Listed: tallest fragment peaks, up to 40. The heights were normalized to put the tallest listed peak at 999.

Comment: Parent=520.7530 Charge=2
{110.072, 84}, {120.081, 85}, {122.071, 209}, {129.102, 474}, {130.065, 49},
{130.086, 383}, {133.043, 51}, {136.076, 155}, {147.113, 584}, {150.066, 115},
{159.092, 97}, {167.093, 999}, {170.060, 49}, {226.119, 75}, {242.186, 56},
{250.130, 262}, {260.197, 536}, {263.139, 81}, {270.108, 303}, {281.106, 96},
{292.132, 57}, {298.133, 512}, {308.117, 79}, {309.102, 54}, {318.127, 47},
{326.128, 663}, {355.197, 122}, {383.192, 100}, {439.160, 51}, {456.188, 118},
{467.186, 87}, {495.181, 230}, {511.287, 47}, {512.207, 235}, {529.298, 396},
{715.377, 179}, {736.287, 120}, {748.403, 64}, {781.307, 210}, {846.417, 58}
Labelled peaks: 167.093: a1, 326.128: b2, 147.113: y1, 260.197: y2, 298.133: a2, 129.102: y1-H2O, 529.298: y5, 130.086: y1-NH3, 270.108: int(PGD), 512.207: b3, 781.307: b6, 715.377: y6, 456.188: int(WPGD), 383.192: int(PGDI), 159.092: immonium W, 110.072: immonium H, 308.117: b2-H2O, 846.417: y7, 242.186: y2-H2O, 318.127: int(MW), 511.287: y5-H2O
Putative IDs: {"[Carbamidomethyl]-HMWPGDIK": "moderate, 80%", "H[Carbamidomethyl]MWPGDIK": "very weak, 10%"}

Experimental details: The sample was taken from Homo sapiens. Experimental condition: material: sputum. The enzyme used for digestion was trypsin. Spectrometer: Q Exactive HF.